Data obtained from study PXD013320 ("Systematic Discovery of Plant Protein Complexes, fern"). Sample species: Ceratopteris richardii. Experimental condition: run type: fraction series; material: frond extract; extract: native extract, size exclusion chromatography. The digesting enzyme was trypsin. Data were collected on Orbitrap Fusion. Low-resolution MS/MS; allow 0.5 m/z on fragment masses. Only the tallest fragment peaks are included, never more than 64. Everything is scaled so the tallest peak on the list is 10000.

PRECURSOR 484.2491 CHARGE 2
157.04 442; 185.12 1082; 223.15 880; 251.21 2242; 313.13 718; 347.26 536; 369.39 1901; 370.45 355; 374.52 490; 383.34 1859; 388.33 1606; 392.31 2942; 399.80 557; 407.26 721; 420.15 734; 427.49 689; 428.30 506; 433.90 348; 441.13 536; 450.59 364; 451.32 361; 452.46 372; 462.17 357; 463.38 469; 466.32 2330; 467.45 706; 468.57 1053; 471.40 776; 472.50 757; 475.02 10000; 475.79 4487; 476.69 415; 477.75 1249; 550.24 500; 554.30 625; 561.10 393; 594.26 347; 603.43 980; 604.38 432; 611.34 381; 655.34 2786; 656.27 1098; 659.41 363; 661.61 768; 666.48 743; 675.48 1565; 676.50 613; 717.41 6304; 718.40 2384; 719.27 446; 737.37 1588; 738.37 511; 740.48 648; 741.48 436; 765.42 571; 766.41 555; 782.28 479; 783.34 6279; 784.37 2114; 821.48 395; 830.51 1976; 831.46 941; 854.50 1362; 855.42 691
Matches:
  LAQTFMEK - high
Mods: none
Monoisotopic mass: 966.4845 Da
Error: -0.8 ppm
Backbone bonds with an ion: 6 of 7
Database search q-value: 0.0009
Source protein: assimilatory sulfite reductase (ferredoxin) (KP509_16G077400, A0A8T2T4Q0)
Neutral mass: 966.484 Da
Residues whose order the peaks leave open: M6-E7
Ion assignments: y3 at 407.26 | y4 at 554.30 | y5 at 655.34 | y6 at 783.34 | y6++ at 392.31 | y7 at 854.50 | b2 at 185.12 | b3 at 313.13 | b7 at 821.48 | y6-H2O at 765.42 | y6-H2O++ at 383.34 | p-H2O++ at 475.02 | y5 iso1 at 656.27 | y6 iso1 at 784.37 | y7 iso1 at 855.42